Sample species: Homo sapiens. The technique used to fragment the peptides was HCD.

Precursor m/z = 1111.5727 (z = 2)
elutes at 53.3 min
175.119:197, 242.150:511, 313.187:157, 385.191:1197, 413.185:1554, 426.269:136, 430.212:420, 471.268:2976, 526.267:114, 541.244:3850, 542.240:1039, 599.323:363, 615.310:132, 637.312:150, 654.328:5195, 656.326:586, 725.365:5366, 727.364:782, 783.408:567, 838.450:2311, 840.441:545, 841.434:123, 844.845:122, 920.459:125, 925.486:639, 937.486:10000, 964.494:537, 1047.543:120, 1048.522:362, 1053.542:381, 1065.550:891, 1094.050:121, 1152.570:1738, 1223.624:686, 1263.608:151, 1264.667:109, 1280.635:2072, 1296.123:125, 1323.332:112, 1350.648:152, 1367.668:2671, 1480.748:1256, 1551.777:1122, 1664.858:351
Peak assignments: y1 (175.119), y4 (471.268), y6 (599.323), y8 (783.408), y9 (840.441), y10 (937.486), y11 (1065.550), y12 (1152.570), y13 (1223.624), y14 (1280.635), y15 (1367.668), y16 (1480.748), y17 (1551.777), y18 (1664.858), y22 2+ (1047.543), b4 (430.212), y10-NH3 (920.459), y11-NH3 (1048.522), y14-NH3 (1263.608), y15-NH3 (1350.648), b4-NH3 (413.185), b5-NH3 (541.244), b6-NH3 (654.328), b7-NH3 (725.365), b8-NH3 (838.450), b9-NH3 (925.486), b11-NH3 (1053.542), internal IQ (242.150), internal QLA (313.187), internal IQLA (426.269)
Putative peptide: QGMIQLALSGASQPGPSGAPAQR (0.99)
Chemical formula: C93H156N30O31S | Monoisotopic mass: 2221.1273 Da | Error: +1.6 ppm